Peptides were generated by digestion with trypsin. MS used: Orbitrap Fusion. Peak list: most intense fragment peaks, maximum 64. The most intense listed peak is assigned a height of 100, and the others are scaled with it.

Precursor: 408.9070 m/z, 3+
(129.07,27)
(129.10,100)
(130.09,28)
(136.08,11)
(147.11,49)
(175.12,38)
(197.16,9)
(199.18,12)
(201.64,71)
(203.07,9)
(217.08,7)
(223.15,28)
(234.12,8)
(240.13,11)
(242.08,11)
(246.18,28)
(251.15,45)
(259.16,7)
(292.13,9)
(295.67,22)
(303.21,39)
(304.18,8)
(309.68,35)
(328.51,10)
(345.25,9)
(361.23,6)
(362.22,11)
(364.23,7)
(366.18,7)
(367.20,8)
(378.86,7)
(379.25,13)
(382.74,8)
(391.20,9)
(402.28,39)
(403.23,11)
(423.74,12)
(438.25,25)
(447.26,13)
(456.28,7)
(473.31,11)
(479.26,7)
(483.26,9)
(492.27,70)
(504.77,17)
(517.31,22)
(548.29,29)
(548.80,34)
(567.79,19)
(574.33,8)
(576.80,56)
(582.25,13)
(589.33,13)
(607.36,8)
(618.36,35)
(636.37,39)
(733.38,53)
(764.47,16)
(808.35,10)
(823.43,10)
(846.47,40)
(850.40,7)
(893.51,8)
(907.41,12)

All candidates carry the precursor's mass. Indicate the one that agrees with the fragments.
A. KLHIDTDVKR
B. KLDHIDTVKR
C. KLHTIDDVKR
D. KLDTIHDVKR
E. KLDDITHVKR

A, peptide KLHIDTDVKR. Match counts for b and y ions: 17 for A, 11 for B, 12 for C, 9 for D and 7 for E.

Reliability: almost certain
Fragment matches: 201.64 [y3++]; 492.27 [y8++]; 733.38 [y6+]; 251.15 [int. LH]; 846.47 [y7+]; 303.21 [y2+]; 402.28 [y3+]; 175.12 [y1+]; 618.36 [y5+]; 309.68 [y5++]; 223.15 [int. LH-CO]; 295.67 [b5-NH3++]; 517.31 [y4+]; 379.25 [b3+]; 423.74 [y7++]; 403.23 [prec-NH3+++]; 362.22 [b3-NH3+]; 328.51 [y8+++]; 823.43 [b7+]; 483.26 [y8-H2O++]; 607.36 [b5+]; 367.20 [y6++]; 304.18 [b5++]; 366.18 [int. HID]; 217.08 [int. DT]; 479.26 [int. LHID]; 259.16 [y4++]; 364.23 [int. LHI]; 361.23 [b3-H2O+]